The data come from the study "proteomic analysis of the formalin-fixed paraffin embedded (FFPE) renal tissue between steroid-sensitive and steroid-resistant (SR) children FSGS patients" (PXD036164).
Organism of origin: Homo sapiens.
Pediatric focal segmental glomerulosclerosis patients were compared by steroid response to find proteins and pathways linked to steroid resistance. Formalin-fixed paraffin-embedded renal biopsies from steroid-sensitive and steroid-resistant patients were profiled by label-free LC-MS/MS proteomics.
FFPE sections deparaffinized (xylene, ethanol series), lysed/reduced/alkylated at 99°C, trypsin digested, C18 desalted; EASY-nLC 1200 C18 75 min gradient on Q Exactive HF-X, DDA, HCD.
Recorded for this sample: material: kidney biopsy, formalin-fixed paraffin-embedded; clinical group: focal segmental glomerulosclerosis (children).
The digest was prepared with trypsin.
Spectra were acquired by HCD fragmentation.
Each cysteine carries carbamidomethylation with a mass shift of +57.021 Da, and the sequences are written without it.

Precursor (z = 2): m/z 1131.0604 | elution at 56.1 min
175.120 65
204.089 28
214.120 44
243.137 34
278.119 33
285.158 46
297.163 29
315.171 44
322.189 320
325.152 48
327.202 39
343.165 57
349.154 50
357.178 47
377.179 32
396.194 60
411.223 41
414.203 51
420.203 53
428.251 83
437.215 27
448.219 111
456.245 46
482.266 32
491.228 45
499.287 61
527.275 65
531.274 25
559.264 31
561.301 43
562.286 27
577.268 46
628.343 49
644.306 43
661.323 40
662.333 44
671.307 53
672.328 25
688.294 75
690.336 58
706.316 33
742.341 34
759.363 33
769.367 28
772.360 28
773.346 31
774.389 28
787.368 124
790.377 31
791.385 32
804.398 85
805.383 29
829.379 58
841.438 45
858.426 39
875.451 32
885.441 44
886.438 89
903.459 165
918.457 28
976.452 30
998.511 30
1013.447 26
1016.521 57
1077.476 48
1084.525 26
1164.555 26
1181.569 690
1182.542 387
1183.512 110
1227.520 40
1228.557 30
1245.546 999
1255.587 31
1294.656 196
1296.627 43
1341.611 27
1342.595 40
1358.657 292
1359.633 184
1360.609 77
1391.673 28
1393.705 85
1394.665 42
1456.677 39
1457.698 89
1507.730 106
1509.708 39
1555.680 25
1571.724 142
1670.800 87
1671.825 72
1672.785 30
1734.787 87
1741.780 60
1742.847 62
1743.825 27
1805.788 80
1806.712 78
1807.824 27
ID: LEGGVAYNVIPATM(+15.99)SASFDFR
Assignment confidence: very strong, 99%
Modified residues: oxidation on M14 | Chemical formula: C101H153N25O32S | Monoisotopic mass: 2260.0834 Da | Matched intensity: 46% | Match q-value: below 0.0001 | Order not shown by the fragments: L1-E2, P11-A12, T13-M14, S17-F18
What each peak is: {"175.12": "y1", "322.19": "y2", "437.22": "y3", "671.31": "y5", "742.34": "y6", "829.38": "y7", "1077.48": "y9", "1245.55": "y11", "1358.66": "y12", "1457.70": "y13", "1571.72": "y14", "1734.79": "y15", "243.14": "b2", "357.18": "b4", "456.25": "b5", "527.28": "b6", "690.34": "b7", "804.40": "b8", "903.46": "b9", "1016.52": "b10", "1341.61": "y12-17", "1393.71": "y13-64", "672.33": "b7-18", "787.37": "b8-17", "885.44": "b9-18", "886.44": "b9-17", "1807.82": "b18-17", "428.25": "a5", "499.29": "a6", "214.12": "internal-NV", "327.20": "internal-NVI", "377.18": "internal-YNV", "448.22": "internal-VAYN"}